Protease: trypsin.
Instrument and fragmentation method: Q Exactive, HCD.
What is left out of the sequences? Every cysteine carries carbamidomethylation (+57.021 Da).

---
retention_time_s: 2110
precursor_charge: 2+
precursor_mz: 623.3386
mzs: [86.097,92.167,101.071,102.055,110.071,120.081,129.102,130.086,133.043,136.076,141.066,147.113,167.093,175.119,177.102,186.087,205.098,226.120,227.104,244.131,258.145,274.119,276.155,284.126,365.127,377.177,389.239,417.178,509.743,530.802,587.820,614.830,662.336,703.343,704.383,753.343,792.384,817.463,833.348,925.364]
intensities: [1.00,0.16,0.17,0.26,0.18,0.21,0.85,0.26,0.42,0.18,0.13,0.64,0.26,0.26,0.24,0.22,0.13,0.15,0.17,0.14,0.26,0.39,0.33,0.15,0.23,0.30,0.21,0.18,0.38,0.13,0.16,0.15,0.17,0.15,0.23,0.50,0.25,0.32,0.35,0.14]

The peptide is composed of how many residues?
A total of 11 residues.

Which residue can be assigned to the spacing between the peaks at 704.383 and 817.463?
The observed gap, 113.080, agrees with the residue mass of leucine or isoleucine (L/I), 113.084.

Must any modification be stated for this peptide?
No, there is none to report.

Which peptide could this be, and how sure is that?
ANDKLDTVLEK, secure

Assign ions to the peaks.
{"immonium L/I": 86.097, "immonium E": 102.055, "y1-H2O": 129.102, "y1-NH3": 130.086, "y1": 147.113, "b2": 186.087, "y2-H2O": 258.145, "y2": 276.155, "y3": 389.239, "y9²⁺": 530.802, "y10²⁺": 587.820, "prec-NH3²⁺": 614.830, "y6": 704.383, "y7": 817.463}

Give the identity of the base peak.
mz=86.097; ion=immonium L/I; description=the immonium ion of leucine or isoleucine

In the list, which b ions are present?
b2.

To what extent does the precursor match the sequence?
Computed m/z 623.3379, giving +1.1 ppm error.

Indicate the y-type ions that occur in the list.
y1, y2, y3, y6, y7, y9 and y10.